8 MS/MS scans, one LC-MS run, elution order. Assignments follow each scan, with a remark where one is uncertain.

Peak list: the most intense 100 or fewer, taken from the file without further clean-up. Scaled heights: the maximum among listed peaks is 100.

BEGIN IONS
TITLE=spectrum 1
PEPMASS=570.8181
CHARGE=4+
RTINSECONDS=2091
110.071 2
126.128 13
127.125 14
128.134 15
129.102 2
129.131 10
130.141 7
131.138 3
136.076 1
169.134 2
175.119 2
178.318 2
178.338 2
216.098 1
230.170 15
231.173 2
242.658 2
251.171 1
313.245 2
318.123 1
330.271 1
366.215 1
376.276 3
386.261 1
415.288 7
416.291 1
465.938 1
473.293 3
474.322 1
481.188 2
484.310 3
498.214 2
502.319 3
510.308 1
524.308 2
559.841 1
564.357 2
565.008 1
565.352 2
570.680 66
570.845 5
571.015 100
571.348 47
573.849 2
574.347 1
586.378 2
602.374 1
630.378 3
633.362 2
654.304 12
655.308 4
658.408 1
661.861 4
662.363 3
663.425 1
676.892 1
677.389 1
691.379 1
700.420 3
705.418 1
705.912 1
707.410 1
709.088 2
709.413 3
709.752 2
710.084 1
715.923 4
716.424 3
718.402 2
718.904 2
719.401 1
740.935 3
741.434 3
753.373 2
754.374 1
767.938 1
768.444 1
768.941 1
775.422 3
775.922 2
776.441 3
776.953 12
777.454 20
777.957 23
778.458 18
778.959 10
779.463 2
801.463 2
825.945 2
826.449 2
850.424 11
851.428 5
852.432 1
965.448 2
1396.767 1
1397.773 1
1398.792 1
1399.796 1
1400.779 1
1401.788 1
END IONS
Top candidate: K[+229.1629]GSQTNLK[+229.1629]DPVGVYC[+57.0215]R
Confidence: high, 98%
Backbone bonds with an ion: 12 of 15
Protein's organism: Homo sapiens
Annotated peaks:
- 126.13: reporter ion
- 127.13: reporter ion
- 128.13: reporter ion
- 129.13: reporter ion
- 130.14: reporter ion
- 131.14: reporter ion
- 136.08: immonium Y
- 175.12: y1
- 230.17: tag ion
- 231.17: tag ion M+1
- 242.66: b3-H2O(2+)
- 318.12: y2-NH3
- 330.27: a1
- 366.22: b5(2+)
- 415.29: b2
- 416.29: b2 M+1
- 474.32: a3
- 481.19: y3-NH3
- 484.31: b3-H2O
- 498.21: y3
- 502.32: b3
- 586.38: int LK[+229.1629]D
- 630.38: b4
- 654.30: y5
- 655.31: y5 M+1
- 658.41: b8(2+)
- 661.86: y9(2+)
- 662.36: y9(2+) M+1
- 700.42: int NLK[+229.1629]D
- 707.41: b9-NH3(2+)
- 715.92: b9(2+)
- 716.42: b9(2+) M+1
- 718.40: y10(2+)
- 718.90: y10(2+) M+1
- 719.40: y10(2+) M+2
- 753.37: y6
- 754.37: y6 M+1
- 775.42: y11(2+)
- 775.92: y11(2+) M+1
- 825.95: y12(2+)
- 826.45: y12(2+) M+1
- 850.42: y7
- 851.43: y7 M+1
- 852.43: y7 M+2
- 965.45: y8

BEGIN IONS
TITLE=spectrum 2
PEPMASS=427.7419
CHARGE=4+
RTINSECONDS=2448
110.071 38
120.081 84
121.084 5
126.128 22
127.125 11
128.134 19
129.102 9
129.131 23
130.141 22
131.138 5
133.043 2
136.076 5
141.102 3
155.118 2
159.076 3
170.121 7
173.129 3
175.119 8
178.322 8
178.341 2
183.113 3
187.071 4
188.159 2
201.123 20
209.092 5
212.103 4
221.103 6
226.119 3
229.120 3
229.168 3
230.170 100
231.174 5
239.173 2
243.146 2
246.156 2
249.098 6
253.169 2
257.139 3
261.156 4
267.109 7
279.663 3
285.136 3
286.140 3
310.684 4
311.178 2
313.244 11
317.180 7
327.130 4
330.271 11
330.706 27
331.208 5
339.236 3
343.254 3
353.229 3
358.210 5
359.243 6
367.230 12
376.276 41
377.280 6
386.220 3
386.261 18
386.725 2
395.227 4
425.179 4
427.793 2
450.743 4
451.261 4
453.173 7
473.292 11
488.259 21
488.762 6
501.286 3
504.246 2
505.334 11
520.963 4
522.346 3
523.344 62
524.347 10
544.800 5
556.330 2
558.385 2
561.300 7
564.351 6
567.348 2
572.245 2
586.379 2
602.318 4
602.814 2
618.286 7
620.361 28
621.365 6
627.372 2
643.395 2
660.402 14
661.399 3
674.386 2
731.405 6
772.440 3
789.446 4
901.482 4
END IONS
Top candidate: FK[+229.1629]DLGEEHFK[+229.1629]
Confidence: high, 99%
Backbone bonds with an ion: 8 of 9
Protein's organism: Bos taurus
Annotated peaks:
- 110.07: immonium H
- 120.08: immonium F
- 121.08: immonium F M+1
- 126.13: reporter ion
- 127.13: reporter ion
- 128.13: reporter ion
- 129.13: reporter ion
- 130.14: reporter ion
- 131.14: reporter ion
- 159.08: int GE-CO
- 187.07: int GE
- 201.12: int DL-CO
- 229.12: int DL
- 230.17: tag ion
- 231.17: tag ion M+1
- 249.10: int EH-H2O
- 253.17: b2(2+)
- 257.14: int HF-CO
- 267.11: int EH
- 285.14: int HF
- 286.14: int DLG
- 310.68: b3(2+)
- 330.71: y3(2+)
- 331.21: y3(2+) M+1
- 367.23: b4(2+)
- 376.28: y1
- 377.28: y1 M+1
- 386.22: y4-H2O(2+)
- 386.73: y4-H2O(2+) M+1
- 395.23: y4(2+)
- 450.74: y5-H2O(2+)
- 453.17: int GEEH
- 473.29: int K[+229.1629]D
- 488.26: y6(2+)
- 488.76: y6(2+) M+1
- 505.33: b2
- 520.96: y9(3+)
- 523.34: y2
- 524.35: y2 M+1
- 544.80: y7(2+)
- 586.38: int K[+229.1629]DL
- 602.32: y8(2+)
- 602.81: y8(2+) M+1
- 620.36: b3
- 621.37: b3 M+1
- 643.40: int K[+229.1629]DLG
- 660.40: y3
- 789.45: y4

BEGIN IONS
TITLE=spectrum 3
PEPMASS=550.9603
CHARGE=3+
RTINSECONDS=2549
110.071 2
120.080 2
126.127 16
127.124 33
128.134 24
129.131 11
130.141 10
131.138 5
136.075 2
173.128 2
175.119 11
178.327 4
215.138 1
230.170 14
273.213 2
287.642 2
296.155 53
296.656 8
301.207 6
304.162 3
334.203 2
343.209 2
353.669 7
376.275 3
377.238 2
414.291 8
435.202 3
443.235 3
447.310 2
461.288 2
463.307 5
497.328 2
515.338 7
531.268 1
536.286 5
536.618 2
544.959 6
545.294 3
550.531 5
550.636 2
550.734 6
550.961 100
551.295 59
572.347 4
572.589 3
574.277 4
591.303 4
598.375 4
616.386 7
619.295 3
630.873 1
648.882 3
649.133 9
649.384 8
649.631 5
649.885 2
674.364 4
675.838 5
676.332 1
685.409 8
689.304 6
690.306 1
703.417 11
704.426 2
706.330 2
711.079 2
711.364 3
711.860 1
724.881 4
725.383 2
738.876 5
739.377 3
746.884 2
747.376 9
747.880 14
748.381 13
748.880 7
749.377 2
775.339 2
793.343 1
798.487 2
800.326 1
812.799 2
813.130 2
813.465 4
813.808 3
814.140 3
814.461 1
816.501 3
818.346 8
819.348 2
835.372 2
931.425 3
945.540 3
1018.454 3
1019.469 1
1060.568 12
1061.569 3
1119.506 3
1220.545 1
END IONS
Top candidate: [+229.1629]-ALTTSLEDMRER
Confidence: high, 99%
Backbone bonds with an ion: 10 of 11
Protein's organism: Homo sapiens
Annotated peaks:
- 126.13: reporter ion
- 127.12: reporter ion
- 128.13: reporter ion
- 129.13: reporter ion
- 130.14: reporter ion
- 131.14: reporter ion
- 175.12: y1
- 215.14: int LT
- 230.17: tag ion
- 273.21: a1
- 287.64: y4-NH3(2+)
- 296.16: y4(2+)
- 296.66: y4(2+) M+1
- 301.21: b1
- 304.16: y2
- 353.67: y5(2+)
- 414.29: b2
- 443.24: y3-NH3
- 497.33: b3-H2O
- 515.34: b3
- 544.96: p-H2O(3+)
- 545.29: p-H2O(3+) M+1
- 550.96: p(3+)
- 551.30: p(3+) M+1
- 574.28: y4-NH3
- 591.30: y4
- 598.38: b4-H2O
- 616.39: b4
- 619.30: y10(2+)
- 674.36: b10(2+)
- 675.84: y11(2+)
- 685.41: b5-H2O
- 689.30: y5-NH3
- 690.31: y5-NH3 M+1
- 703.42: b5
- 704.43: b5 M+1
- 706.33: y5
- 738.88: b11(2+)
- 739.38: b11(2+) M+1
- 798.49: b6-H2O
- 816.50: b6
- 818.35: y6-NH3
- 819.35: y6-NH3 M+1
- 835.37: y6
- 931.43: y7-NH3
- 945.54: b7
- 1018.45: y8-NH3
- 1060.57: b8
- 1061.57: b8 M+1
- 1119.51: y9-NH3
- 1220.55: y10-NH3

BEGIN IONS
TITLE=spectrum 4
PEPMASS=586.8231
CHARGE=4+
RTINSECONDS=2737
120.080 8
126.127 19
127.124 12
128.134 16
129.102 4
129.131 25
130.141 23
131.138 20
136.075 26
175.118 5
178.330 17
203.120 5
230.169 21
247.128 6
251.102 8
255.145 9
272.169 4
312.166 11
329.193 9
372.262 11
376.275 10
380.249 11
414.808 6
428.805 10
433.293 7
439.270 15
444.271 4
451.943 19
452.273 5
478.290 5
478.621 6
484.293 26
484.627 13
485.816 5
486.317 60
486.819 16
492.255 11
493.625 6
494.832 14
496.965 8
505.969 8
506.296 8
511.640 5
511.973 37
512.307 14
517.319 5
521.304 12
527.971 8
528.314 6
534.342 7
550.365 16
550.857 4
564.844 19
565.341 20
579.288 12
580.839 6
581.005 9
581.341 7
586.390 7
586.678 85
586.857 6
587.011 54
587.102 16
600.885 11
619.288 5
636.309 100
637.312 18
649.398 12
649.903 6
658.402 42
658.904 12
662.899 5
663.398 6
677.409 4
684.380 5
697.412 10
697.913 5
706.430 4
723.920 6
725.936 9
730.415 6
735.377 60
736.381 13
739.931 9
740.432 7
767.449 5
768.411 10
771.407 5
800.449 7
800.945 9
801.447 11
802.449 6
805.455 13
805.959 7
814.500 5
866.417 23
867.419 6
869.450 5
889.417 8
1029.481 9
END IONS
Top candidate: GVK[+229.1629]IDK[+229.1629]TDYMVGSYGPR
Confidence: high, 99%
Backbone bonds with an ion: 11 of 16
Protein's organism: Homo sapiens
Annotated peaks:
- 126.13: reporter ion
- 127.12: reporter ion
- 128.13: reporter ion
- 129.13: reporter ion
- 130.14: reporter ion
- 131.14: reporter ion
- 136.08: immonium Y
- 175.12: y1
- 230.17: tag ion
- 251.10: int SY
- 255.15: y2-NH3
- 272.17: y2
- 312.17: y3-NH3
- 329.19: y3
- 439.27: b8(3+)
- 492.26: y4
- 493.63: b9(3+)
- 550.37: b6(2+)
- 579.29: y5
- 600.89: b7(2+)
- 619.29: y6-NH3
- 636.31: y6
- 637.31: y6 M+1
- 649.40: b8-H2O(2+)
- 649.90: b8-H2O(2+) M+1
- 658.40: b8(2+)
- 658.90: b8(2+) M+1
- 735.38: y7
- 736.38: y7 M+1
- 739.93: b9(2+)
- 740.43: b9(2+) M+1
- 805.46: b10(2+)
- 805.96: b10(2+) M+1
- 866.42: y8
- 867.42: y8 M+1
- 1029.48: y9

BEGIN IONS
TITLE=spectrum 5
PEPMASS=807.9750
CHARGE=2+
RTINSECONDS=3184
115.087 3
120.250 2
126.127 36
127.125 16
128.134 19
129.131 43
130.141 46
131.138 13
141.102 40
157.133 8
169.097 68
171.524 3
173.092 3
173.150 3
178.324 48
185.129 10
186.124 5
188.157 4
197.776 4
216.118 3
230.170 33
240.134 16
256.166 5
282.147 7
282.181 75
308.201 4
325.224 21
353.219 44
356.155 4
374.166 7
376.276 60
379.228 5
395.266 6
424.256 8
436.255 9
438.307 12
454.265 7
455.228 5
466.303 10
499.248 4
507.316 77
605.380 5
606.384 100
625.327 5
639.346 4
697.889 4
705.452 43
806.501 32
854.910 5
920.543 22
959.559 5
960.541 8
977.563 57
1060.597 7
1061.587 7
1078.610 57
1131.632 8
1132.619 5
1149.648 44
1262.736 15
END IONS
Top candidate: LAPALATGNTVVMK[+229.1629]
Confidence: high, 99%
Backbone bonds with an ion: 11 of 13
Protein's organism: Homo sapiens
Annotated peaks:
- 126.13: reporter ion
- 127.13: reporter ion
- 128.13: reporter ion
- 129.13: reporter ion
- 130.14: reporter ion
- 131.14: reporter ion
- 141.10: int AP-CO
- 157.13: a2
- 169.10: int AP
- 173.09: int AT
- 185.13: b2
- 230.17: tag ion
- 240.13: int APA
- 256.17: int ALA
- 282.18: b3
- 325.22: a4
- 353.22: b4
- 374.17: int TGNT
- 376.28: y1
- 438.31: a5
- 454.27: int PALAT
- 466.30: b5
- 507.32: y2
- 606.38: y3
- 705.45: y4
- 920.54: y6
- 959.56: y7-H2O
- 960.54: y7-NH3
- 977.56: y7
- 1060.60: y8-H2O
- 1061.59: y8-NH3
- 1078.61: y8
- 1131.63: y9-H2O
- 1132.62: y9-NH3
- 1149.65: y9
- 1262.74: y10

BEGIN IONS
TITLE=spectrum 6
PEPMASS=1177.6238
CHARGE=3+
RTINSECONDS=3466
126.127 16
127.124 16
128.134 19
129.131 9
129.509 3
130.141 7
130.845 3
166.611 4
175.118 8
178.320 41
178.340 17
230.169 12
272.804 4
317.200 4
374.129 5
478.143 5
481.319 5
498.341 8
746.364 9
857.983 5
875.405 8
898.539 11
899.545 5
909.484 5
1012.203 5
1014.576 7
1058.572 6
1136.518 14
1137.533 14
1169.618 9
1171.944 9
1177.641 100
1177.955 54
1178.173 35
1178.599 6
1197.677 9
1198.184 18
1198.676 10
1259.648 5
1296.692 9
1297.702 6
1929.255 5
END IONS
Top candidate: [+229.1629]-SYHEEFNPPK[+229.1629]EPMK[+229.1629]DDITGEPLIR as its M+1 isotope
Confidence: fairly high, 90%
Backbone bonds with an ion: 7 of 23
Protein's organism: Homo sapiens
Annotated peaks:
- 126.13: reporter ion
- 127.12: reporter ion
- 128.13: reporter ion
- 129.13: reporter ion
- 130.14: reporter ion
- 175.12: y1
- 230.17: tag ion
- 317.20: b1
- 481.32: y4-NH3
- 498.34: y4
- 746.36: b4
- 875.41: b5
- 898.54: y8
- 899.55: y8 M+1
- 1136.52: b7
- 1197.68: y17(2+)
- 1198.18: y17(2+) M+1
- 1198.68: y17(2+) M+2

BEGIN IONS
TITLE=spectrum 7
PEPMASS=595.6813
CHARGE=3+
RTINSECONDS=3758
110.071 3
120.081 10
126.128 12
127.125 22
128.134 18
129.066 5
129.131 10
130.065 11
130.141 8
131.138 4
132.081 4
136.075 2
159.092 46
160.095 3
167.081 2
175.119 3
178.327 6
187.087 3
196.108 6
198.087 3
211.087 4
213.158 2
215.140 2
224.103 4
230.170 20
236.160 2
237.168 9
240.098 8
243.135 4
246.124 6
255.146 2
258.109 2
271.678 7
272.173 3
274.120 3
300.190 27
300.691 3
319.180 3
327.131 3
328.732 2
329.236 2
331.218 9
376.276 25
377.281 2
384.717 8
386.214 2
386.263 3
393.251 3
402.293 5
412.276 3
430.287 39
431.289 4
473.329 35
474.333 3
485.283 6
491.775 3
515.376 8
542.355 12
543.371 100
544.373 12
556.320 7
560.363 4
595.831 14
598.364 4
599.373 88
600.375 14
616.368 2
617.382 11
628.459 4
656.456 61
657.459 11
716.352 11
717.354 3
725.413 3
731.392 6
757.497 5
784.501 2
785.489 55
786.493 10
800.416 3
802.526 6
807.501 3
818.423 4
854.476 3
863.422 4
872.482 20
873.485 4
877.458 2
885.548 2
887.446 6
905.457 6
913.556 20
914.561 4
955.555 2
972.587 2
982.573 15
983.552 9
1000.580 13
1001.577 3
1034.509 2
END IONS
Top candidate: no peptide assigned

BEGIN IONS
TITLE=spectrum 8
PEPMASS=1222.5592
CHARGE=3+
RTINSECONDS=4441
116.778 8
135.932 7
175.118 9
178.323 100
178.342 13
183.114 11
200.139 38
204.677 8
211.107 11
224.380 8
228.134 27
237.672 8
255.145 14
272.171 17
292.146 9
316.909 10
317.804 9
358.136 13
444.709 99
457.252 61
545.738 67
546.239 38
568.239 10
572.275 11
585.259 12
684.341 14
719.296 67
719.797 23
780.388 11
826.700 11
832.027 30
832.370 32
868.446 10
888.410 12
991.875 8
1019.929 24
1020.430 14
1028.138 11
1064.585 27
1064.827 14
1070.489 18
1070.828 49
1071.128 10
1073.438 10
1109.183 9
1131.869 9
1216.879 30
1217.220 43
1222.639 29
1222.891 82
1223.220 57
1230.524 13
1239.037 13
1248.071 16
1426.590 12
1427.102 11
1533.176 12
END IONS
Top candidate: NLNDQVLFIDQGNRPLFEDMTDSDC[+57.0215]RDNAPR
Confidence: fairly high, 90%
Backbone bonds with an ion: 11 of 30
Protein's organism: Homo sapiens
Annotated peaks:
- 175.12: y1
- 200.14: a2
- 211.11: b2-NH3
- 228.13: b2
- 255.15: y2-NH3
- 272.17: y2
- 358.14: int NDQ
- 444.71: y7(2+)
- 457.25: y4
- 545.74: y9(2+)
- 546.24: y9(2+) M+1
- 568.24: b5-NH3
- 572.28: y5
- 585.26: b5
- 684.34: b6
- 719.30: y12(2+)
- 719.80: y12(2+) M+1
- 780.39: b7-NH3
- 888.41: y7
- 1019.93: y17(2+)
- 1020.43: y17(2+) M+1
- 1073.44: y9-NH3
- 1216.88: p-NH3(3+)
- 1217.22: p-NH3(3+) M+1
- 1239.04: y21-NH3(2+)

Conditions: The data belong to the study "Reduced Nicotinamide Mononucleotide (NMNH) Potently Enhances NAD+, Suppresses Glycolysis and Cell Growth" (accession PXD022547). Sample: Homo sapiens. Sample details: material: cultured cells. Proteolysis was carried out with trypsin. Data were collected with HCD fragmentation on Orbitrap Fusion Lumos.